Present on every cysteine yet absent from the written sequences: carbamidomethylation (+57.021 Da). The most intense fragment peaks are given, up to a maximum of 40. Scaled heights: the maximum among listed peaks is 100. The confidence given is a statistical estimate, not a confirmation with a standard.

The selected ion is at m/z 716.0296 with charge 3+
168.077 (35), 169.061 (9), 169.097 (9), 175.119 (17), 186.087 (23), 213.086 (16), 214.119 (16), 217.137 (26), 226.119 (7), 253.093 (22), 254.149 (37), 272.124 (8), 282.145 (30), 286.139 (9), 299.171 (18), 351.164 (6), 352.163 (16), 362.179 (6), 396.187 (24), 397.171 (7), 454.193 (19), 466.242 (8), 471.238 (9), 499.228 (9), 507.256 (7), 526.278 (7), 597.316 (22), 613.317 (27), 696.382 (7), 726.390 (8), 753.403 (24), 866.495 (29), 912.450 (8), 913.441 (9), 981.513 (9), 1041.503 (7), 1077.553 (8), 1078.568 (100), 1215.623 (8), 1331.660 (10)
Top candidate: QGIDGVFVDHPDLGVAFFRG
Assignment confidence: 99%
Modified residues: none
Chemical formula: C99H144N26O28
Calculated mass: 2145.0643 Da
Error: +1.2 ppm
Bonds covered: 10 of 19
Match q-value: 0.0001
Neutral mass: 2145.067 Da
Residues whose order the peaks leave open: Q1-G2, D4-D9, F17-G20
Assigned peaks: y4 at 526.28, y5 at 597.32, y6 at 696.38, y7 at 753.40, y8 at 866.50, y9 at 981.51, y10 at 1078.57, y11 at 1215.62, b2 at 186.09, b3 at 299.17, y3-NH3 at 362.18, b2-H2O at 168.08, b2-NH3 at 169.06, b3-NH3 at 282.15, b4-H2O at 396.19, b4-NH3 at 397.17, b5-NH3 at 454.19, b9-H2O at 913.44, internal PD at 213.09, internal DH at 253.09, internal DGV at 272.12, internal GID at 286.14, internal VDH at 352.16, internal FVDH at 499.23

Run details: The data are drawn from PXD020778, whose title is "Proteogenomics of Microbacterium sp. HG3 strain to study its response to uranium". The sample was prepared from Microbacterium sp. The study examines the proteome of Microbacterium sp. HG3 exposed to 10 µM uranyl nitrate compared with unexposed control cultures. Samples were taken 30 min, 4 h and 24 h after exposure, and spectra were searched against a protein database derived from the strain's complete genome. Recorded for this sample: strain: HG3. Enzyme: trypsin. Measurements were performed with Q Exactive HF as the instrument.